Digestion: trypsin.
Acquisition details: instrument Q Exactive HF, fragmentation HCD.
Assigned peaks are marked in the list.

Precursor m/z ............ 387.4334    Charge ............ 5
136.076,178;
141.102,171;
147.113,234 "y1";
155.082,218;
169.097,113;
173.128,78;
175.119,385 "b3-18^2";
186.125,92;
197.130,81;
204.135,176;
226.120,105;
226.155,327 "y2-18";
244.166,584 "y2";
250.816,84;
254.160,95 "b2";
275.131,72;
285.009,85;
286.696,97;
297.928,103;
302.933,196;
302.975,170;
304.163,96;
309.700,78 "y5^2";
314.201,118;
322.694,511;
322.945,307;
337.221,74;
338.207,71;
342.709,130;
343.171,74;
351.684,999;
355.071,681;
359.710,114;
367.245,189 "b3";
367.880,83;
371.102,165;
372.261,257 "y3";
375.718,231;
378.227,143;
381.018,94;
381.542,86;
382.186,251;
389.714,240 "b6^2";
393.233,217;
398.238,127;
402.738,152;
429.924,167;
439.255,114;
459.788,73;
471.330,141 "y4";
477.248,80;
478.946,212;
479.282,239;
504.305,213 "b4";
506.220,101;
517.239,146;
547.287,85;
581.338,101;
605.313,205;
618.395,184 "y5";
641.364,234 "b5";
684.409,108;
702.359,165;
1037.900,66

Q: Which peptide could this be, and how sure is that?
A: {"RPIHHHVGKGPVFVKPK": 0.99}

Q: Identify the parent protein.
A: Latent-transforming growth factor beta-binding protein 1 (LTBP1, Q14766), residues 744 to 760.

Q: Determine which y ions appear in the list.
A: y1, y2, y3, y4 and y5.

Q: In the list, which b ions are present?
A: b2, b3, b4, b5 and b6.

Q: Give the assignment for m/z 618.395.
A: m/z: 618.395 | Ion: y5 | Description: the last 5 residues (FVKPK), charge 1+